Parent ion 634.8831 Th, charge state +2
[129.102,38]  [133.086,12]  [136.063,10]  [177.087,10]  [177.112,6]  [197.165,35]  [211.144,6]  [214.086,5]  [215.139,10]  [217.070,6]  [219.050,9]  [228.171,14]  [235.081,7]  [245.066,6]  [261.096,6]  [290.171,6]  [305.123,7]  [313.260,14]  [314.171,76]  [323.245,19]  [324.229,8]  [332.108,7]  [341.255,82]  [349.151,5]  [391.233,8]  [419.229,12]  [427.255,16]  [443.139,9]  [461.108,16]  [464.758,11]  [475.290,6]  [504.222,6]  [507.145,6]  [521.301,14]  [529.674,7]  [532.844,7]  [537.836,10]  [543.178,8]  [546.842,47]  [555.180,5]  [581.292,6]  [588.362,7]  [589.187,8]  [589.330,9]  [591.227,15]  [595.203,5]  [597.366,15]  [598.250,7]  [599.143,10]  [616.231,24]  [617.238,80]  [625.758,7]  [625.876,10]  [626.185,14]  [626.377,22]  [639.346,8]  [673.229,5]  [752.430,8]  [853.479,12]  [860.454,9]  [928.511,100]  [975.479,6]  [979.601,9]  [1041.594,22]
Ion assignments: 177.09 y2 +TG, 290.17 y3 +L, 475.29 y5 +GK, 589.33 y6 +N, 928.51 y9 +PEL, 464.76 y9²⁺, 1041.59 y10 +I, 521.30 y10²⁺, 228.17 b2 +KV, 341.26 b3 +I, 979.60 b9, 546.84 b10²⁺ +L, 597.37 b11²⁺ +T, 211.14 b2-NH3, 323.25 b3-H2O, 324.23 b3-NH3, 537.84 b10-H2O²⁺, 588.36 b11-H2O²⁺, 313.26 a3, 625.88 precursor-H2O²⁺, 215.14 LT internal, 639.35 PELNGK internal
Likeliest peptide: KVIPELNGKLTG, probability 99%
Elemental formula: C57H101N15O17 | Calculated monoisotopic mass: 1267.7500 Da | Explained intensity: 43% | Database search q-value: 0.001 | Protein: Glyceraldehyde-3-phosphate dehydrogenase (GAPDH, P04406) | Precursor neutral mass: 1267.752 Da

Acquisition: Sample organism: Homo sapiens. Measurement was carried out with no protease digestion. Fragmentation was carried out by HCD.